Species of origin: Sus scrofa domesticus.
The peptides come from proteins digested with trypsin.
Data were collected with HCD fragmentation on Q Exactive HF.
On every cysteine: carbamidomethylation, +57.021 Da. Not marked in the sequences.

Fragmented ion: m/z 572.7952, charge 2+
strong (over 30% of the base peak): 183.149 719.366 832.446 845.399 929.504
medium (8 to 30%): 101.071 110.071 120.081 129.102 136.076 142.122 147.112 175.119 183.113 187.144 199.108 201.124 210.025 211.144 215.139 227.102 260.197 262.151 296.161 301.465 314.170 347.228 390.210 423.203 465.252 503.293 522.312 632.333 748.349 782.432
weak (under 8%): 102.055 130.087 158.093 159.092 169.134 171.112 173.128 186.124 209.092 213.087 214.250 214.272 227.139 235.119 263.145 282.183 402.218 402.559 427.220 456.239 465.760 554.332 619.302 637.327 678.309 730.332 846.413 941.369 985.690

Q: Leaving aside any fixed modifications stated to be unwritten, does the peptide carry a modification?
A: None.

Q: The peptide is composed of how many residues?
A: The peptide is 10 residues long.

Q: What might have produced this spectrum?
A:
1. LSVPEELDSR	99%

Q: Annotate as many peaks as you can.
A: 102.055 imm(E); 158.093 y1-NH3; 173.128 a2; 175.119 y1; 183.113 b2-H2O; 201.124 b2; 262.151 y2; 282.183 b3-H2O; 423.203 y7++; 619.302 y5; 730.332 y6-H2O; 748.349 y6; 845.399 y7

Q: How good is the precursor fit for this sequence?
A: The error is -1.2 ppm relative to the theoretical m/z of 572.7959.